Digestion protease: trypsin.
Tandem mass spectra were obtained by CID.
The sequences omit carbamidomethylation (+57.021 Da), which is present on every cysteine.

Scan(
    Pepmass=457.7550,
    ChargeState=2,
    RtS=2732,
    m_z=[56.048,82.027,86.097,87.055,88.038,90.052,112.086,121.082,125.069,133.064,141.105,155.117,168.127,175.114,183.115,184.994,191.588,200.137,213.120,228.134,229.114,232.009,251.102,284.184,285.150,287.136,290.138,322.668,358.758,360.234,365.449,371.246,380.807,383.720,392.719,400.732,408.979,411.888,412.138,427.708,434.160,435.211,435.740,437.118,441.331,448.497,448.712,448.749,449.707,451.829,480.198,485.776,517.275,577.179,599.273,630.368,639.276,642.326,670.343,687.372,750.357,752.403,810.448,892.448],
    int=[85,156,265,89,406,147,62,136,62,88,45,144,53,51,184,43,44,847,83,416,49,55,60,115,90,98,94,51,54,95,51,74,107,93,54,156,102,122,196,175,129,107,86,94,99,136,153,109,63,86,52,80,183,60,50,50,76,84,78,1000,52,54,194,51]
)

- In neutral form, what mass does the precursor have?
  Subtract 1.00728 from the m/z and multiply the result by 2: 913.495 Da.

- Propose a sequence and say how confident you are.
  NLGINIDR, probability 95%

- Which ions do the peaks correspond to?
  517.275	y4
630.368	y5
687.372	y6
400.732	y7^2
228.134	b2
670.343	y6-NH3
87.055	a1
200.137	a2
448.749	p-H2O^2
86.097	imm. L/I
88.038	imm. D
112.086	imm. R-NH3

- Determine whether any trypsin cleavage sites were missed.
  No, none.

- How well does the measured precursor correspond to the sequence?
  The expected m/z is 457.7563, making the error -2.9 ppm.

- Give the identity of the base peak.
  The annotation at m/z 687.372 is y6, which stands for the last 6 residues (GINIDR), charge 1+.

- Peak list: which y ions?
  y4, y5, y6 and y7.